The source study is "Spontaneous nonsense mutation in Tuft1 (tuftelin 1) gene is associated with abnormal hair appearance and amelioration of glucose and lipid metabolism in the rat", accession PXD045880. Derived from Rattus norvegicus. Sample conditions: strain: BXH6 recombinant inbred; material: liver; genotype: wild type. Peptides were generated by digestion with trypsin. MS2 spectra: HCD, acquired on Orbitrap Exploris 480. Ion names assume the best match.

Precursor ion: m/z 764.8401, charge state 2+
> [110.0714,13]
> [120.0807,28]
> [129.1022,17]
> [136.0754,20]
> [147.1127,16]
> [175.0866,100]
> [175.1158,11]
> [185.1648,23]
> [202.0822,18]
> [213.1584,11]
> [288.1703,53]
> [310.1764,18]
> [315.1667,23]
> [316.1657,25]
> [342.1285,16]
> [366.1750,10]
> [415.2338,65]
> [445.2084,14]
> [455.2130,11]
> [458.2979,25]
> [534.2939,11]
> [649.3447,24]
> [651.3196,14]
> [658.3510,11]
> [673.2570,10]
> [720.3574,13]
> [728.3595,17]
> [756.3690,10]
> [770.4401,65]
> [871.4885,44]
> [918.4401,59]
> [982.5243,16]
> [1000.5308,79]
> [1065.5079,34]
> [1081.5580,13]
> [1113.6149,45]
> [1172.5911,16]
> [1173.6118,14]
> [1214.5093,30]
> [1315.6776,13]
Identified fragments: 147.11 = y1, 918.44 = y8, 1065.51 = y9, 1214.51 = y10, 202.08 = b2, 315.17 = b3, 129.10 = y1-18, 120.08 = imm F
Match: NSLC[Methylthio]FPEDTEISK
Posterior probability: 0.90
Formula: C64H101N15O24S2
Explained intensity: 21%
Backbone bonds with an ion: 5 of 12
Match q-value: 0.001
Source protein: Rho-associated protein kinase 2 (Rock2, Q62868)
Protein's organism: Rattus norvegicus
Observed mass: 1527.666 Da
Order not shown by the fragments: N1-S2, P6-S12